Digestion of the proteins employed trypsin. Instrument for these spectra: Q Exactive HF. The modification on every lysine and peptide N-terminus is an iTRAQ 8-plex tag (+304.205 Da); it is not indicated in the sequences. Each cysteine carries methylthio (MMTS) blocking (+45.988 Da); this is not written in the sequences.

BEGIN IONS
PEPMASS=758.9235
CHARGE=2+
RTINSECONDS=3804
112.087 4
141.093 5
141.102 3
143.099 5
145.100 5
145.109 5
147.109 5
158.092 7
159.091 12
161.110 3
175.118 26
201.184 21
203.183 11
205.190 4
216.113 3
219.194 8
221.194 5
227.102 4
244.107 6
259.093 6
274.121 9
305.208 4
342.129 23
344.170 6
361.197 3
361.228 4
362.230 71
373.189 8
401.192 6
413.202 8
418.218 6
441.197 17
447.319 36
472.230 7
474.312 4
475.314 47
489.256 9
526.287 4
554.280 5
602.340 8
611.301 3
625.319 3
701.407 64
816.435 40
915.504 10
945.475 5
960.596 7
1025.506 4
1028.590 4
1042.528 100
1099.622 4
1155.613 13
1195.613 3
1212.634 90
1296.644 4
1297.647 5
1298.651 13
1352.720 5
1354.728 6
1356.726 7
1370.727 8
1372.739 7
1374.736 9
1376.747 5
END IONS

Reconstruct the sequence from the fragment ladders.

Precursor (2+) at m/z 758.9235: neutral mass 1515.832 Da.

y series | from C-terminus | start H2O + H+ (19.018):
y1 175.118: +156.100 = R
y2 361.197: +186.079 = W
y3 418.218: +57.021 = G
y4 489.256: +71.038 = A
y5 602.340: +113.084 = L/I
y? 945.475: +343.135 = an unread stretch
y? 1042.528: +97.053 = P
y? 1155.613: +113.085 = L/I
The whole peptide (MH+) lies 361.23 above the last y ion, matching G with the terminal +304.21

Start at 1.007 (a proton) and follow the b series from the N-terminus:
b1 362.230: +361.223 = G with the terminal +304.21
b2 475.314: +113.084 = L/I
b4 701.407: +226.093 = a gap that fits E + P (order open)
b5 816.435: +115.028 = D
b6 915.504: +99.069 = V
b7 1028.590: +113.086 = L/I
b8 1099.622: +71.032 = A
MH+ less water exceeds the last b ion by 399.21, corresponding to an unread stretch

Across the two ladders, b 701.407 to the complement of y 945.475: 129.04 = E

The matching peptide is GLPEDVIAGWR; 1515.835 Da is its calculated mass. The mass differences alone cannot distinguish L from I.

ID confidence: confident, 99%
Fragment assignments: 112.087 Imm-R-NH3; 158.092 y1-NH3; 159.091 Imm-W; 175.118 y1; 216.113 GW-CO internal; 227.102 PE internal; 244.107 GW internal; 342.129 PED internal; 344.170 y2-NH3; 361.197 y2; 362.230 b1; 401.192 y3-NH3; 418.218 y3; 441.197 PEDV internal; 447.319 a2; 472.230 y4-NH3; 475.314 b2; 489.256 y4; 554.280 PEDVI internal; 602.340 y5; 625.319 PEDVIA internal; 701.407 b4; 816.435 b5; 915.504 b6; 945.475 y8; 1025.506 y9-NH3; 1028.590 b7; 1042.528 y9; 1099.622 b8; 1155.613 y10